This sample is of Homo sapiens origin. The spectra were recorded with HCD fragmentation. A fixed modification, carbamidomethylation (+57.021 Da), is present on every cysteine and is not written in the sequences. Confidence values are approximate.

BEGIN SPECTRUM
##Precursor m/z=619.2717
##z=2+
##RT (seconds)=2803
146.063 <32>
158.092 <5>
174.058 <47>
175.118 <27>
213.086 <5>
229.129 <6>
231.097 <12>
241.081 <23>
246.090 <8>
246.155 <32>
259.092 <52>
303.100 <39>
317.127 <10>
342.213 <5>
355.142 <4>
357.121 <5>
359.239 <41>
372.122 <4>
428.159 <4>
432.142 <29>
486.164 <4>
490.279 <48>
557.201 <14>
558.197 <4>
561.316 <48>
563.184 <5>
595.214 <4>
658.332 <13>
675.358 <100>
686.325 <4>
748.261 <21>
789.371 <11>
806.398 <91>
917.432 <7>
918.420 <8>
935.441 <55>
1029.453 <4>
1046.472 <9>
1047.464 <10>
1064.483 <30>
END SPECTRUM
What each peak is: 175.118 [y1 +R] | 246.155 [y2 +A] | 359.239 [y3 +L] | 490.279 [y4 +M] | 561.316 [y5 +A] | 675.358 [y6 +N] | 806.398 [y7 +M] | 935.441 [y8 +E] | 1064.483 [y9 +E] | 174.058 [b1 +(ac)-M] | 303.100 [b2 +E] | 432.142 [b3 +E] | 563.184 [b4 +M] | 748.261 [b6 +NA] | 158.092 [y1-NH3] | 229.129 [y2-NH3] | 342.213 [y3-NH3] | 658.332 [y6-NH3] | 789.371 [y7-NH3] | 917.432 [y8-H2O] | 918.420 [y8-NH3] | 1046.472 [y9-H2O] | 1047.464 [y9-NH3] | 146.063 [a1] | 231.097 [internal EE-CO] | 241.081 [internal EE-H2O] | 246.090 [internal MN] | 259.092 [internal EE] | 317.127 [internal MNA]
Match: (ac)-MEEMNAMLAR 99%
Modified residues: acetylation on the N-terminus
Formula: C49H84N14O17S3
Calculated monoisotopic mass: 1236.5301 Da
Protein match: Vasodilator-stimulated phosphoprotein (VASP, P50552)
Order not fixed by the main ion series: none